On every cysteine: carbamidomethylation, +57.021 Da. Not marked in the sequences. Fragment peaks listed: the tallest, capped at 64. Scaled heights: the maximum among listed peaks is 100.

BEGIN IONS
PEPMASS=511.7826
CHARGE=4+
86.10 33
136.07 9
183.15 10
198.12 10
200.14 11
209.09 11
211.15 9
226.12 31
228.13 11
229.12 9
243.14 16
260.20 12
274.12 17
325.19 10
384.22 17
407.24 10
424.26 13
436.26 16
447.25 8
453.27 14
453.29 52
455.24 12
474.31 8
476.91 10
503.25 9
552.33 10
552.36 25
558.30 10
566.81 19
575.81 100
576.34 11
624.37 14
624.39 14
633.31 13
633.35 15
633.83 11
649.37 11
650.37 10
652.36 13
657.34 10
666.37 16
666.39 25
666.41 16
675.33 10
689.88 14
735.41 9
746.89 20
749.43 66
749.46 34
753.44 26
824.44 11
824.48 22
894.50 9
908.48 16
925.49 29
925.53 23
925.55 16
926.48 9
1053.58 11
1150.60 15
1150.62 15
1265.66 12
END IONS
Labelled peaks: y2 = 260.20, y5 = 624.39, y6 = 753.44, y7 = 824.48, y8 = 925.49, y9 = 1053.58, y10 = 1150.62, y10++ = 575.81, y10+++ = 384.22, y11 = 1265.66, y12++ = 689.88, y13++ = 746.89, b2 = 243.14, b4 = 453.29, b5 = 552.36, b6 = 666.39, b8 = 894.50, b15++ = 824.44, b17+++ = 633.35, y6-H2O = 735.41, y8-NH3 = 908.48, y10-H2O++ = 566.81, b2-NH3 = 226.12, b4-NH3 = 436.26, b6-NH3 = 649.37, b6-NH3++ = 325.19, int(PI-CO) = 183.15, int(NI-CO) = 200.14, int(PI) = 211.15, int(NI) = 228.13, int(ID) = 229.12, int(PIVN) = 424.26, immonium L/I = 86.10
Match: NKPIVNIDPQTAELNHLK
Match confidence: 0.99
Runners-up: -
Modified residues: none | Chemical formula: C90H150N26O28 | Matched intensity: 61% | Organism: Homo sapiens | Order not fixed by the main ion series: N1-K2, P3-I4, L14-N15

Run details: Sample source (organism): Homo sapiens. Recorded for this sample: material: induced pluripotent stem cells; strain: 32R1-P32. Protein cleavage by trypsin. The instrument was TripleTOF 5600.